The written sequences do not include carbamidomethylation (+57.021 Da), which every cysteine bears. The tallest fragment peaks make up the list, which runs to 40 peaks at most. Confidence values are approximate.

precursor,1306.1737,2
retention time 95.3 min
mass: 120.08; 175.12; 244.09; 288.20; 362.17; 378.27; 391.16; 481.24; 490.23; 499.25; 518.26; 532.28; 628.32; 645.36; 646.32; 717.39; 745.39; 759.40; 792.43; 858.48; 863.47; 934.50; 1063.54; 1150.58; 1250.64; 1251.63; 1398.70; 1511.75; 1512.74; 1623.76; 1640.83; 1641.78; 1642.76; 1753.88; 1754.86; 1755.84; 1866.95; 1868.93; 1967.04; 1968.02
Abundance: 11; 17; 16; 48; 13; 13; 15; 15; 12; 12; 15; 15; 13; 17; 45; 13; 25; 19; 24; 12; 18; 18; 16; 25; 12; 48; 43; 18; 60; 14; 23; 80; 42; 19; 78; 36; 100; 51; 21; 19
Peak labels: y(1) = 175.12, y(2) = 288.20, y(11) = 1250.64, y(13) = 1511.75, y(15) = 1753.88, y(16) = 1866.95, b(5) = 499.25, b(6) = 646.32, b(7) = 745.39, b(8) = 858.48, y(14)-NH3 = 1623.76, b(5)-H2O = 481.24, b(6)-H2O = 628.32, a(7) = 717.39, int DFV = 362.17, int QDF = 391.16, int VQDF = 490.23, imm(F) = 120.08
First choice: VGVQDFVLLENFTSEAAFIENLR
Probability: 0.90
Other contenders: -
Modified residues: none | Mass error: -0.0 ppm | Explained intensity: 37% | Backbone bonds with an ion: 8 of 22 | From protein: Unconventional myosin-Ic (MYO1C, O00159) | Location: 46-68 | Protein's organism: Homo sapiens | Neutral mass: 2610.333 Da | Residues the ladder does not order: V1-D5, L9-E10, N11-F12, T13-N21

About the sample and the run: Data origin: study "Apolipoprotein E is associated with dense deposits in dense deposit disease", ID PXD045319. The sample material stems from Homo sapiens. Conditions of this sample: material: laser-microdissected glomeruli (FFPE kidney biopsy). Protein digestion was performed with trypsin.